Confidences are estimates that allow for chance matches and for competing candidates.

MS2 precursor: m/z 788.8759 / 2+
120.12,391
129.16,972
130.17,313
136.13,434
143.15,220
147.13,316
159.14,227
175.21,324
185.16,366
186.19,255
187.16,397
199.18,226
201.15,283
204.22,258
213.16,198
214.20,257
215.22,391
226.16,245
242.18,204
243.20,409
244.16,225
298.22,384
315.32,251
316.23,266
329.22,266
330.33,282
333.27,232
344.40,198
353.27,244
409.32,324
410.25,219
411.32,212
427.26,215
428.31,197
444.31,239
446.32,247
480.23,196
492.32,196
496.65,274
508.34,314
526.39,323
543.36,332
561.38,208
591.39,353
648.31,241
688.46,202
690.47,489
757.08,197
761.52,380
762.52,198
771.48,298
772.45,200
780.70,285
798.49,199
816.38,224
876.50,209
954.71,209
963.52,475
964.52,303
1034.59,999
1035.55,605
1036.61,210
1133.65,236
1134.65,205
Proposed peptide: SNQNVASDLSDLEGK
Confidence: 99%
Elemental formula: C63H105N19O28
Theoretical neutral mass: 1575.7376 Da
Precursor mass error: -0.3 ppm
Share of listed intensity explained: 47%
Bond coverage: 13 of 14
Protein's organism: Exaiptasia diaphana
Neutral mass: 1575.737 Da
Fragment matches:
m/z 147.13: y1
m/z 204.22: y2
m/z 333.27: y3
m/z 446.32: y4
m/z 561.38: y5
m/z 648.31: y6
m/z 761.52: y7
m/z 876.50: y8
m/z 963.52: y9
m/z 1034.59: y10
m/z 1133.65: y11
m/z 688.46: y13++
m/z 330.33: b3
m/z 444.31: b4
m/z 543.36: b5
m/z 816.38: b8
m/z 129.16: y1-H2O
m/z 315.32: y3-H2O
m/z 316.23: y3-NH3
m/z 185.16: b2-NH3
m/z 427.26: b4-NH3
m/z 526.39: b5-NH3
m/z 798.49: b8-H2O
m/z 762.52: y7 M+1
m/z 964.52: y9 M+1
m/z 1035.55: y10 M+1
m/z 1134.65: y11 M+1

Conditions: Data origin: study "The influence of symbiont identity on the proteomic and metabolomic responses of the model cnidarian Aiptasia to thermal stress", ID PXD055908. This one is from Exaiptasia diaphana. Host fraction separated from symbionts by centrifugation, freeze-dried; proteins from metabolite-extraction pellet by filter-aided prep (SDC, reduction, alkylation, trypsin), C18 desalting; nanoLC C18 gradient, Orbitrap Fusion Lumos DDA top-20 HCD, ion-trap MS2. Sample details: material: host tissue fraction (symbionts removed). For digestion, trypsin was used. Instrument: Orbitrap Fusion Lumos, HCD. MS2 resolution: low (0.5 m/z tolerance).